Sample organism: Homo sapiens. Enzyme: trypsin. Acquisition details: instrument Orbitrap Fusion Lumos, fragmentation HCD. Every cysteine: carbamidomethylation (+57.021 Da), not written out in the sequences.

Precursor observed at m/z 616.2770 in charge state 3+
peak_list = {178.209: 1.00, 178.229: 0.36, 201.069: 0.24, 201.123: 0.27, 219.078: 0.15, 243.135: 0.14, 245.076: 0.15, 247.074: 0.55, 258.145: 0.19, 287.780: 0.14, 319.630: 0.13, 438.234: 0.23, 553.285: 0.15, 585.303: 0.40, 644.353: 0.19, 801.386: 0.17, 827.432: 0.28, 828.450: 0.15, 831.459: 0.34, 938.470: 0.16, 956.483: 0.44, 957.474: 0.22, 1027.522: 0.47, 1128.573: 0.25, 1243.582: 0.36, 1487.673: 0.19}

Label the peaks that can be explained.
y(3) +YQK	438.234
y(4) +F	585.303
y(5) +K[GG]	827.432
y(6) +E	956.483
y(7) +A	1027.522
y(8) +T	1128.573
y(9) +D	1243.582
y(11) +DE	1487.673
b(2) +MD	247.074
y(2)-NH3	258.145
y(6)-H2O	938.470
a(2)	219.078
int. DE	245.076

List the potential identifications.
MDLDEDTAEK[GG]FYQK
How sure: 0.99

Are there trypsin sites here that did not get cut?
No site was missed.

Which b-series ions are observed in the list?
b2.

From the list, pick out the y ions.
y3, y4, y5, y6, y7, y8, y9 and y11.